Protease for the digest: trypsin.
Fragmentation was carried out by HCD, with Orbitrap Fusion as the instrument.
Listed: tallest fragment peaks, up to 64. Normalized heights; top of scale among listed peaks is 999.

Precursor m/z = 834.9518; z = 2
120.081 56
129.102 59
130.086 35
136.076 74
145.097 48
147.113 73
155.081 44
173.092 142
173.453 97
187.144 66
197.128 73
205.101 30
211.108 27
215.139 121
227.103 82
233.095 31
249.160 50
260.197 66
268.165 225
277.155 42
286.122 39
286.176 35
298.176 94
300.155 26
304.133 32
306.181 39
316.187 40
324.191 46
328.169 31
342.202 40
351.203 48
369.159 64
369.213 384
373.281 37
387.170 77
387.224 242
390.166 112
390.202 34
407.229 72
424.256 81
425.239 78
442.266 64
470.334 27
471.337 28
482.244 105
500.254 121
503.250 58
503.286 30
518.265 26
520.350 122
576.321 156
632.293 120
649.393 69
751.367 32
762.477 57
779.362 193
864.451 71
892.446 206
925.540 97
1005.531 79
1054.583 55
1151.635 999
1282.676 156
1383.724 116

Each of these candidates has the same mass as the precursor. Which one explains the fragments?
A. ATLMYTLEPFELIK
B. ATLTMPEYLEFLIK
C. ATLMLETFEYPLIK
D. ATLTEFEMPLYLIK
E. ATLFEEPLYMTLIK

The answer is B. Per candidate, the matched b and y ions number 7 for A, 16 for B, 7 for C, 8 for D and 6 for E.

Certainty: 99%
Assigned peaks: 120.081 (imm F) | 129.102 (y1-H2O) | 130.086 (y1-NH3) | 136.076 (imm Y) | 145.097 (a2) | 147.113 (y1) | 155.081 (b2-H2O) | 173.092 (b2) | 187.144 (int. TL-CO) | 197.128 (int. TL-H2O) | 205.101 (int. TM-CO) | 215.139 (int. TL) | 227.103 (int. PE) | 233.095 (int. TM) | 249.160 (int. YL-CO) | 260.197 (y2) | 268.165 (b3-H2O) | 277.155 (int. YL) | 286.176 (b3) | 298.176 (int. TLT-H2O) | 316.187 (int. TLT) | 369.213 (b4-H2O) | 373.281 (y3) | 387.224 (b4) | 390.166 (int. PEY) | 390.202 (int. LEF) | 500.254 (b5-H2O) | 503.250 (int. PEYL) | 503.286 (int. LEFL) | 518.265 (b5) | 520.350 (y4) | 576.321 (y9^2+) | 632.293 (int. PEYLE) | 649.393 (y5) | 762.477 (y6) | 779.362 (int. PEYLEF) | 925.540 (y7) | 1054.583 (y8) | 1151.635 (y9) | 1282.676 (y10) | 1383.724 (y11)